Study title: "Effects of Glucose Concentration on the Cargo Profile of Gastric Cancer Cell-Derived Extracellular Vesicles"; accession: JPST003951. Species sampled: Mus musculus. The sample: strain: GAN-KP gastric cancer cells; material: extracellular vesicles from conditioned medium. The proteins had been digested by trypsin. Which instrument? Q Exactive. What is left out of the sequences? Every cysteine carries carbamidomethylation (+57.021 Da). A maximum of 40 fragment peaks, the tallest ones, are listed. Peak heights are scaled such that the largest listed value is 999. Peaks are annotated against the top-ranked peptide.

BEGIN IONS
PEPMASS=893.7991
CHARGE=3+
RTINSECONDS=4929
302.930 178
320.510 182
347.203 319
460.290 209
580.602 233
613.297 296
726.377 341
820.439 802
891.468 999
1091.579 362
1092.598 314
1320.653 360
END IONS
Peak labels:
y3 +TAR	347.20
y4 +I	460.29
y7 +SCI	820.44
y8 +A	891.47
y10 +SL	1091.58
b5	613.30
b6 +I	726.38
Hits:
- LNEQQILEDCVVFSLASCIITAR (prob. 0.90)
Modifications: only the fixed ones; Theoretical neutral mass: 2678.3408 Da; Mass error: +12.9 ppm; Explained intensity: 72%; Source protein: Cytochrome P450 20A1 (Cyp20a1, Q8BKE6); Location: 261-283; Organism: Mus musculus; Measured neutral mass: 2678.375 Da; Order taken from the database: L1-Q5, L7-F13, S14-L15, S17-I19, T21-R23